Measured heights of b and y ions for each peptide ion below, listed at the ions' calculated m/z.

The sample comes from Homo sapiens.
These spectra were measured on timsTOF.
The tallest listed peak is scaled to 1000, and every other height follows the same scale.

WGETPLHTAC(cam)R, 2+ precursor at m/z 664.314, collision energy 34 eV
244.108[529] "b2"
373.151[706] "b3"
474.198[794] "b4"
507.234[1000] "y4"
644.293[774] "y5"
684.335[774] "b6"
757.377[529] "y6"
821.394[471] "b7"
854.430[696] "y7"
922.442[304] "b8"
955.478[392] "y8"
1084.520[931] "y9"
1141.542[726] "y10"

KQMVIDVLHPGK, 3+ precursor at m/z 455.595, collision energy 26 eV
204.134[124] "y2"
219.627[110] "y4++"
257.161[209] "b2"
276.169[160] "y5++"
301.187[927] "y3"
325.703[168] "y6++"
358.194[209] "b6++"
383.216[198] "y7++"
388.201[374] "b3"
438.246[578] "y4"
439.758[144] "y8++"
487.270[1000] "b4"
489.293[101] "y9++"
532.800[145] "b9++"
551.330[552] "y5"
554.813[155] "y10++"
581.326[140] "b10++"
600.354[231] "b5"
609.837[684] "b11++"
618.842[101] "y11++"
650.398[446] "y6"
715.381[240] "b6"
765.425[980] "y7"
814.449[338] "b7"
878.509[537] "y8"
927.533[213] "b8"
977.578[118] "y9"
1108.618[56] "y10"

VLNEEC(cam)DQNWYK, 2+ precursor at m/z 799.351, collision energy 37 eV
213.160[149] "b2"
310.176[587] "y2"
327.203[211] "b3"
456.245[896] "b4"
496.255[642] "y3"
585.288[636] "b5"
610.298[803] "y4"
738.357[647] "y5"
745.319[87] "b6"
853.384[855] "y6"
860.345[111] "b7"
988.404[154] "b8"
1013.415[1000] "y7"
1102.447[99] "b9"
1142.457[670] "y8"
1271.500[286] "y9"
1288.526[157] "b10"
1385.543[271] "y10"
1451.590[81] "b11"
1498.627[62] "y11"

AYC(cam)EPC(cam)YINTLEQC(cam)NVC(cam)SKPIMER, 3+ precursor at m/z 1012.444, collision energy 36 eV
395.138[376] "b3"
524.181[1000] "b4"
560.286[776] "y9++"
645.339[291] "y5"
761.352[624] "y12++"
781.264[212] "b6"
860.466[388] "y7"
882.416[685] "y14++"
989.961[861] "y16++"
1046.503[255] "y17++"
1057.412[224] "b8"
1256.576[503] "y20++"
1321.098[576] "y21++"
1401.113[352] "y22++"

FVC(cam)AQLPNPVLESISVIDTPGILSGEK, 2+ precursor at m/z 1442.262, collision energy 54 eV
407.175[586] "b3"
606.270[1000] "b5"
646.377[329] "y6"
719.354[886] "b6"
901.499[529] "y9"
930.450[714] "b8"
1016.526[1000] "y10"
1126.571[500] "b10"
1129.610[743] "y11"
1315.710[443] "y13"